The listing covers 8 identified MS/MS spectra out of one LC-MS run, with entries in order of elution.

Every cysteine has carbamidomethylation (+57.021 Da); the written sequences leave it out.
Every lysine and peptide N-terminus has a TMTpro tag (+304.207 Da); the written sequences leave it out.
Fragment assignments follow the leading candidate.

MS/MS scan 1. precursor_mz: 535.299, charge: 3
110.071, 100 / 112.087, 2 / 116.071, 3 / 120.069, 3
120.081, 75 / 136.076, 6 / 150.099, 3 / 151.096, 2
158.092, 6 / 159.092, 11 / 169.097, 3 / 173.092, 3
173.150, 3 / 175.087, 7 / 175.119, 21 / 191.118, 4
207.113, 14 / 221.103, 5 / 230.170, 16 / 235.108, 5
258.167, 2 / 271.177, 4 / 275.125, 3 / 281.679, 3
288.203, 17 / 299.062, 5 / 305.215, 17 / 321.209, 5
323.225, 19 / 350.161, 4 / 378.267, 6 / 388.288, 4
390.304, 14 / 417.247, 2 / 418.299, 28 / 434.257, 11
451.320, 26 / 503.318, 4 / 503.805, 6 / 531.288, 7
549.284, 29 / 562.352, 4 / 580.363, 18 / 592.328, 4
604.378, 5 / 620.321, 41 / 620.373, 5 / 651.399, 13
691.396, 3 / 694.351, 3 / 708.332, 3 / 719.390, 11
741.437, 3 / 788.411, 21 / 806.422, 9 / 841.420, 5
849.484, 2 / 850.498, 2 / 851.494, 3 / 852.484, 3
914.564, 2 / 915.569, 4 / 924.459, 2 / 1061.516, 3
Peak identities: imm(F) (120.081), y2-H2O++ (281.679), intact tag (305.215), b1 (434.257), y1 (451.320), b2 (549.284), y2-H2O (562.352), y2 (580.363), a3 (592.328), b3 (620.321), y3 (651.399), a4 (691.396), b4 (719.390), b5-H2O (788.411), b5 (806.422)
Candidates:
  EDAVSFAEK | 0.99
Calculated monoisotopic mass: 1602.8750 Da
Share of listed intensity explained: 42%
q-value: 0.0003
Taxon: Homo sapiens
Order taken from the database: none

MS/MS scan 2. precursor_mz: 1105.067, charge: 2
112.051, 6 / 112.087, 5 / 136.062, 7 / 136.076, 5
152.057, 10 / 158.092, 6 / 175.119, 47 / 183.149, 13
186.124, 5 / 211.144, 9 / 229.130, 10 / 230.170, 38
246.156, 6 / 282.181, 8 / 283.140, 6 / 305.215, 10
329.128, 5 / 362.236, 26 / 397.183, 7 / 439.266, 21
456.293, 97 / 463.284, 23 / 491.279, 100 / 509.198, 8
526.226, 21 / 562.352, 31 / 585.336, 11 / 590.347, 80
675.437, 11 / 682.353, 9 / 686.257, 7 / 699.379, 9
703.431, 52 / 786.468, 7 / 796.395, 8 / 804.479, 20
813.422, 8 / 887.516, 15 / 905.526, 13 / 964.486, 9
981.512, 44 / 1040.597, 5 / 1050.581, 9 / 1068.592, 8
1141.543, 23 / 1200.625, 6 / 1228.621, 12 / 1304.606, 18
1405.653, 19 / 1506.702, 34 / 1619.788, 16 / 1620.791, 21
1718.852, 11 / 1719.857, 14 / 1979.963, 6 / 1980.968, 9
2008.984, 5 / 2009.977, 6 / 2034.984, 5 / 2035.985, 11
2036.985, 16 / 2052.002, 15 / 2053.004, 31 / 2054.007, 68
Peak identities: imm(R-NH3) (112.087), imm(Y) (136.076), y1-NH3 (158.092), y1 (175.119), int(PI-CO) (183.149), int(PI) (211.144), y2-NH3 (229.130), y2 (246.156), int(PIA) (282.181), int(PAN) (283.140), intact tag (305.215), int(CPA) (329.128), b1 (362.236), int(PANN) (397.183), y4-NH3 (439.266), y4 (456.293), a2 (463.284), b2 (491.279), int(PANNE) (526.226), a3 (562.352), y5 (585.336), b3 (590.347), a4 (675.437), y6-NH3 (682.353), y6 (699.379), b4 (703.431), b5-H2O (786.468), y7-NH3 (796.395), b5 (804.479), y7 (813.422), b6-H2O (887.516), b6 (905.526), y9-NH3 (964.486), y9 (981.512), a7 (1040.597), b7-H2O (1050.581), b7 (1068.592), y10 (1141.543), a8 (1200.625), b8 (1228.621), y11 (1304.606), y12 (1405.653), y13 (1506.702), y14 (1619.788), y14 13C (1620.791), y15 (1718.852), y15 13C (1719.857)
Candidates:
  GEVITTYCPANNEPIAR | 0.99
Calculated monoisotopic mass: 2208.1170 Da
Share of listed intensity explained: 79%
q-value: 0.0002
Taxon: Homo sapiens
Order taken from the database: P9-A10, P14-I15

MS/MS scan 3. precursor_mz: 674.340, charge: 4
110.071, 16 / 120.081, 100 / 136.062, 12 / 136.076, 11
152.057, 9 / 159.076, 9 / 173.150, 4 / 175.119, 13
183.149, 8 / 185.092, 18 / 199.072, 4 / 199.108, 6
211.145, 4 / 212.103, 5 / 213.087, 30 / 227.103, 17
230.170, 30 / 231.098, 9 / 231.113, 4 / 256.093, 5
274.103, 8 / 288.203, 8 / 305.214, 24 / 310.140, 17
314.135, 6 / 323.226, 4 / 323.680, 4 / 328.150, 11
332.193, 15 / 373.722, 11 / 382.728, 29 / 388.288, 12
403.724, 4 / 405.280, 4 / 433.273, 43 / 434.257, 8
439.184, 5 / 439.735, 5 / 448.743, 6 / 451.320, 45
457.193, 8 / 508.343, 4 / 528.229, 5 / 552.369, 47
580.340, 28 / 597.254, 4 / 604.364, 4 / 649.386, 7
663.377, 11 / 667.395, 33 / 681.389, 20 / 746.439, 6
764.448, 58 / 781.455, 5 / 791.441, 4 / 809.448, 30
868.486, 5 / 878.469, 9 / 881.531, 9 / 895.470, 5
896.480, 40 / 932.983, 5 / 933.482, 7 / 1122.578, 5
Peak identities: imm(F) (120.081), int(AS) (159.076), int(SP) (185.092), int(PE-CO) (199.108), int(PD) (213.087), int(PE) (227.103), int(ET) (231.098), int(SAD-H2O) (256.093), int(SAD) (274.103), intact tag (305.214), int(PET-H2O) (310.140), int(SPE) (314.135), int(PET) (328.150), y4-H2O++ (373.722), y4++ (382.728), a1 (405.280), b1 (433.273), y1 (451.320), int(PETE) (457.193), int(PETEA) (528.229), y2 (552.369), b2 (580.340), y3-H2O (649.386), b3-H2O (663.377), y3 (667.395), b3 (681.389), y4-H2O (746.439), y4 (764.448), a4 (781.455), b4-H2O (791.441), b4 (809.448), a5 (868.486), b5-H2O (878.469), b5 (896.480), b7 (1122.578)
Candidates:
  QFTQSPETEASADSFPDTK | 0.99
Calculated monoisotopic mass: 2693.3318 Da
Share of listed intensity explained: 76%
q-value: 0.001
Taxon: Homo sapiens
Order taken from the database: P6-E7, T8-F15

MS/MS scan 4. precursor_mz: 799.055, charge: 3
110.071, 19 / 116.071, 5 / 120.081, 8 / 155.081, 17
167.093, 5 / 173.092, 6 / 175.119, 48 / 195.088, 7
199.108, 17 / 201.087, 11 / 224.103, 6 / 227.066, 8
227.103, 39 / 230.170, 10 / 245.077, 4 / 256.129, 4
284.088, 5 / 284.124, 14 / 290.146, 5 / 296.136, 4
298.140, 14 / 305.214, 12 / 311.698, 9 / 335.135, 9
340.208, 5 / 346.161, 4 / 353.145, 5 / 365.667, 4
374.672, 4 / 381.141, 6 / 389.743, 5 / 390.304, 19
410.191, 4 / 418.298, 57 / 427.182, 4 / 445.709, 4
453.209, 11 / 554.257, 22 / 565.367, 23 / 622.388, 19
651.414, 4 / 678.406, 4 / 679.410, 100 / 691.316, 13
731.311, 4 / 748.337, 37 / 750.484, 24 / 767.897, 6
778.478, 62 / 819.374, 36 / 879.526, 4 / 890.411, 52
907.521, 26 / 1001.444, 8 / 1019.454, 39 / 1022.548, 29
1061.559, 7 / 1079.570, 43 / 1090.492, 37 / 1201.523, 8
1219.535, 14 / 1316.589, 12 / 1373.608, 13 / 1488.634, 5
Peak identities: imm(H) (110.071), imm(F) (120.081), int(GP) (155.081), int(GH-CO) (167.093), int(EA-CO) (173.092), y1 (175.119), int(GH) (195.088), int(PE-CO) (199.108), int(EA) (201.087), int(ED-H2O) (227.066), int(PE) (227.103), int(ED) (245.077), int(GPE) (284.124), y2 (290.146), int(GHT) (296.136), int(PEA) (298.140), intact tag (305.214), y5++ (346.161), y6-H2O++ (365.667), y6++ (374.672), a1 (390.304), y7++ (410.191), b1 (418.298), int(PEAE) (427.182), y8++ (445.709), y3 (453.209), y4 (554.257), b2 (565.367), b3 (622.388), a4 (651.414), b4 (679.410), y5 (691.316), y6-NH3 (731.311), y6 (748.337), a5 (750.484), b5 (778.478), y7 (819.374), a6 (879.526), y8 (890.411), b6 (907.521), y9-H2O (1001.444), y9 (1019.454), b7 (1022.548), b8-H2O (1061.559), b8 (1079.570), y10 (1090.492), y11-H2O (1201.523), y11 (1219.535), y12 (1316.589), y13 (1373.608), y14 (1488.634)
Candidates:
  IFGGVEDGPEAEAAGHTYDR | 0.99
Calculated monoisotopic mass: 2394.1413 Da
Share of listed intensity explained: 93%
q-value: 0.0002
Taxon: Homo sapiens
Order taken from the database: none

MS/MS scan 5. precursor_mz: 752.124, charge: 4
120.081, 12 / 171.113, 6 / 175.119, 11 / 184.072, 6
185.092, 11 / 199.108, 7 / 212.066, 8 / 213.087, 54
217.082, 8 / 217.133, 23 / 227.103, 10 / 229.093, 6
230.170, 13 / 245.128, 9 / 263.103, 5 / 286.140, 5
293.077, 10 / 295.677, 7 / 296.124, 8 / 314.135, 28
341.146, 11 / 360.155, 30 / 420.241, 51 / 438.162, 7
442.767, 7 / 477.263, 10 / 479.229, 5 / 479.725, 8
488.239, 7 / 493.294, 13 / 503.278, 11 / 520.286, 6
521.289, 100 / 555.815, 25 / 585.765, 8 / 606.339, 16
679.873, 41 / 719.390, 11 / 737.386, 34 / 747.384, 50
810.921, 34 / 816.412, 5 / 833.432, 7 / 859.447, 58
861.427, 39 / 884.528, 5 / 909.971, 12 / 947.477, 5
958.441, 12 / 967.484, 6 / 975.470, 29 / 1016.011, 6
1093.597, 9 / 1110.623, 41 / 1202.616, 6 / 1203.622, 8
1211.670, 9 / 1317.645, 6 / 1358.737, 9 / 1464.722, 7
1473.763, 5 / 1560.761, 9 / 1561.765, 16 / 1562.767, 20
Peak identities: imm(F) (120.081), int(TP-CO) (171.113), y1 (175.119), int(PD-CO) (185.092), int(TP) (199.108), int(PD) (213.087), int(DT) (217.082), int(PF-CO) (217.133), int(PE) (227.103), int(NN) (229.093), int(PF) (245.128), int(FD) (263.103), int(PDT-H2O) (296.124), int(PDT) (314.135), int(PEN) (341.146), int(PFD) (360.155), b1 (420.241), y4++ (442.767), a2 (493.294), b2-H2O (503.278), b2 (521.289), y6++ (555.815), y7++ (606.339), y8++ (679.873), a4 (719.390), y9++ (737.386), b4 (747.384), y10++ (810.921), a5 (833.432), y11++ (859.447), b5 (861.427), y4 (884.528), y12++ (909.971), a6 (947.477), b6-NH3 (958.441), y13++ (967.484), b6 (975.470), y14++ (1016.011), y6-NH3 (1093.597), y6 (1110.623), y7 (1211.670), y8 (1358.737), y9 (1473.763)
Candidates:
  DTPENNPDTPFDFTPENYKR | 0.99
Calculated monoisotopic mass: 3004.4700 Da
Share of listed intensity explained: 83%
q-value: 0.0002
Taxon: Homo sapiens
Order taken from the database: P3-E4, P15-E16, N17-K19

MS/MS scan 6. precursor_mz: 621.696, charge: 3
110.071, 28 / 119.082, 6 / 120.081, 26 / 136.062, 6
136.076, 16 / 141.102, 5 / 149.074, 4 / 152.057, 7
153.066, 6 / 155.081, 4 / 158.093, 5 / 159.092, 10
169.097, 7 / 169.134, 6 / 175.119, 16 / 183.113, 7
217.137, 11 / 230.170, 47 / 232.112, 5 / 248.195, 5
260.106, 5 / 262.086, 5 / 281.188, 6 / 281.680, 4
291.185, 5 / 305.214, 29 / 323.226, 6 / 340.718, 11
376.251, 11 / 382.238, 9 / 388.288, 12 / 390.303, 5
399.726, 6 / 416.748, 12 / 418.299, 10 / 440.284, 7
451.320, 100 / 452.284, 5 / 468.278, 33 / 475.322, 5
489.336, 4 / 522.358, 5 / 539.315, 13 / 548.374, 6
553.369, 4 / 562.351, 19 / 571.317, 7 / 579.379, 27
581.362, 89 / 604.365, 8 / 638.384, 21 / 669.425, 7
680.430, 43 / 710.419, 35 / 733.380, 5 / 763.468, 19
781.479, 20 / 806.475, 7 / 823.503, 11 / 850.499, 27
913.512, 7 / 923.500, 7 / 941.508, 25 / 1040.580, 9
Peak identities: imm(Y) (136.076), int(CV-CO) (232.112), int(CV) (260.106), int(TC) (262.086), y2-NH3++ (281.680), intact tag (305.214), a1 (440.284), y1 (451.320), b1 (468.278), a2 (553.369), y2-NH3 (562.351), y2 (579.379), b2 (581.362), b3 (680.430), y3 (710.419), b4-H2O (763.468), b4 (781.479), y4-NH3 (806.475), y4 (823.503), a5 (913.512), b5-H2O (923.500), b5 (941.508), b6 (1040.580)
Candidates:
  YIVTCVIMQK | 0.99
Calculated monoisotopic mass: 1862.0655 Da
Share of listed intensity explained: 56%
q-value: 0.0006
Taxon: Homo sapiens
Order taken from the database: none

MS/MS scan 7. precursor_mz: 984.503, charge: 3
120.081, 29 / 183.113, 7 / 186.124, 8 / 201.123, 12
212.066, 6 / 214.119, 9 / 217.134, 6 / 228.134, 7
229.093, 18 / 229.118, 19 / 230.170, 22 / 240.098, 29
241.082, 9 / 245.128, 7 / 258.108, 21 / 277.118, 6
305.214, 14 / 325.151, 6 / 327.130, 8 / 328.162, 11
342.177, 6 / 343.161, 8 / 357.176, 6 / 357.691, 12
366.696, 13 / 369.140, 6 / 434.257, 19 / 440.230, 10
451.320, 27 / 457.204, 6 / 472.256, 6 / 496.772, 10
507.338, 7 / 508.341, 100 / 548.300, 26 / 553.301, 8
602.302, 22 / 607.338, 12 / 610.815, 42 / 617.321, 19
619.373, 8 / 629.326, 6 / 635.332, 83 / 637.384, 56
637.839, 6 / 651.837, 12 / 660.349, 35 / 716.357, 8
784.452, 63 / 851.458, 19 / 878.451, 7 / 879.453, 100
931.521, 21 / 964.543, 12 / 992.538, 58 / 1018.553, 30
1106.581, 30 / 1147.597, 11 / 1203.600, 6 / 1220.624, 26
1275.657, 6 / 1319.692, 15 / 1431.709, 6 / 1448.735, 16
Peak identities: imm(F) (120.081), int(NV-CO) (186.124), int(VE-CO) (201.123), int(NV) (214.119), int(PF-CO) (217.134), int(LN) (228.134), int(NN) (229.093), int(VE) (229.118), int(EQ-H2O) (240.098), int(PF) (245.128), int(EQ) (258.108), int(FE) (277.118), intact tag (305.214), int(NVE-H2O) (325.151), int(NNV) (328.162), int(LNN) (342.177), int(NVE) (343.161), int(VEQ) (357.176), b1 (434.257), y1 (451.320), int(NNVE) (457.204), int(PFLN) (472.256), y2 (508.341), b2 (548.300), a3 (607.338), b3-H2O (617.321), y3-H2O (619.373), y8-H2O++ (629.326), b3 (635.332), y3 (637.384), y4 (784.452), a5 (851.458), b5 (879.453), y5 (931.521), a6 (964.543), b6 (992.538), y6 (1018.553), b7 (1106.581), y7 (1147.597), b8-NH3 (1203.600), b8 (1220.624), y8 (1275.657), b9 (1319.692), b10-NH3 (1431.709), b10 (1448.735)
Candidates:
  ENSPFLNNVEVEQESFFEGK | 0.99
Calculated monoisotopic mass: 2950.4846 Da
Share of listed intensity explained: 80%
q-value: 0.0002
Taxon: Homo sapiens
Order taken from the database: P4-F5, V11-E12

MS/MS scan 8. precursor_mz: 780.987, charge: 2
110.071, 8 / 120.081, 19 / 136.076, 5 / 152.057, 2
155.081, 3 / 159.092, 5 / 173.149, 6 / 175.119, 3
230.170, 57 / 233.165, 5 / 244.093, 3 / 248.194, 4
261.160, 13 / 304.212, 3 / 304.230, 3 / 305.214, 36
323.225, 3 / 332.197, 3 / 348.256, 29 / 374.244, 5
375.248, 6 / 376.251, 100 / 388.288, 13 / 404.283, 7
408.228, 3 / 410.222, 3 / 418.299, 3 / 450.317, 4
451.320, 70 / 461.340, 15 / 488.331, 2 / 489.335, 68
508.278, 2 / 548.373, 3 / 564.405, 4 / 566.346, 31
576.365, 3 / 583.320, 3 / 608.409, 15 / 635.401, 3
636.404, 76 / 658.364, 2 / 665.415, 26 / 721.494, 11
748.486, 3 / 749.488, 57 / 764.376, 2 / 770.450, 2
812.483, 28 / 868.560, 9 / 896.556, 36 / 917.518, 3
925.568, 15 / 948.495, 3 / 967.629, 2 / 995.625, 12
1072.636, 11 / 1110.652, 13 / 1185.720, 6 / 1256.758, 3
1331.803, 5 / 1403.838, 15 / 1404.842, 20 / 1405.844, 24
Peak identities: imm(F) (120.081), int(IF-CO) (233.165), int(IF) (261.160), intact tag (305.214), a1 (348.256), int(IFL) (374.244), b1 (376.251), int(FLF) (408.228), y1 (451.320), a2 (461.340), b2 (489.335), y2 (566.346), a3 (608.409), b3 (636.404), y3 (665.415), a4 (721.494), b4 (749.488), y4 (812.483), a5 (868.560), b5 (896.556), y5 (925.568), a6 (967.629), b6 (995.625), y6 (1072.636), b7 (1110.652), y7 (1185.720)
Candidates:
  AIFLFVDK | 0.99
Calculated monoisotopic mass: 1559.9572 Da
Share of listed intensity explained: 74%
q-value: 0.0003
Taxon: Homo sapiens
Order taken from the database: none

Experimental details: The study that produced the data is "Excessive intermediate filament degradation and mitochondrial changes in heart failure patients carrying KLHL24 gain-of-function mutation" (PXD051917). The sample was sourced from Homo sapiens. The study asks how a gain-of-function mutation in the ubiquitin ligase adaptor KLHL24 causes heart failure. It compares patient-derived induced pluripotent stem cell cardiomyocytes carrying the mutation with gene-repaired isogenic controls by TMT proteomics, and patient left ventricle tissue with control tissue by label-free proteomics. Peptides were generated by digestion with trypsin. Fragmentation by HCD; spectra measured on Orbitrap Exploris 480.